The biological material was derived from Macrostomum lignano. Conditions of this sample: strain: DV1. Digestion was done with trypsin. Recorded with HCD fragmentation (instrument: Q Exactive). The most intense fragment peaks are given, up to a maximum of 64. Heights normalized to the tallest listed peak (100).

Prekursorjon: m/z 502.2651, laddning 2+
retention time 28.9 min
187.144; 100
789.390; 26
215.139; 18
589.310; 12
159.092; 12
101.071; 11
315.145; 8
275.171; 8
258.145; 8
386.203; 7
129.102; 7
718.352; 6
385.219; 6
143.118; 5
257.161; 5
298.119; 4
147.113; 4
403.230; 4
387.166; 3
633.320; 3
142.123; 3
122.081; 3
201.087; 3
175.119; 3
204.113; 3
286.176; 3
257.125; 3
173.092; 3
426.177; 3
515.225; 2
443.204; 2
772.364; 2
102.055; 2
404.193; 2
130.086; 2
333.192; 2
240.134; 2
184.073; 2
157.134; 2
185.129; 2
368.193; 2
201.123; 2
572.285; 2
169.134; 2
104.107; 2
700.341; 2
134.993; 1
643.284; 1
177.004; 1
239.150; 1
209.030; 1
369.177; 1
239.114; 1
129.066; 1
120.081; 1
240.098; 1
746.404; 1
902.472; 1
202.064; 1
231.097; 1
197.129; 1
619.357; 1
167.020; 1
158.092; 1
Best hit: TLAEWQQK [99%]
Calculated mass: 1002.5134 Da; Precursor error: +2.2 ppm; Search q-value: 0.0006; Observed mass: 1002.516 Da; Stretches of unproven order: none
Peak identities: 147.113: y1 | 275.171: y2 | 403.230: y3 | 589.310: y4 | 718.352: y5 | 789.390: y6 | 902.472: y7 | 215.139: b2 | 286.176: b3 | 129.102: y1-H2O | 130.086: y1-NH3 | 257.161: y2-H2O | 258.145: y2-NH3 | 385.219: y3-H2O | 386.203: y3-NH3 | 572.285: y4-NH3 | 700.341: y5-H2O | 772.364: y6-NH3 | 197.129: b2-H2O | 187.144: a2 | 157.134: int. LA-CO | 173.092: int. AE-CO | 185.129: int. LA | 201.087: int. AE | 257.125: int. QQ | 315.145: int. WQ | 387.166: int. AEW | 443.204: int. WQQ | 515.225: int. AEWQ | 101.071: imm(Q) | 102.055: imm(E) | 159.092: imm(W)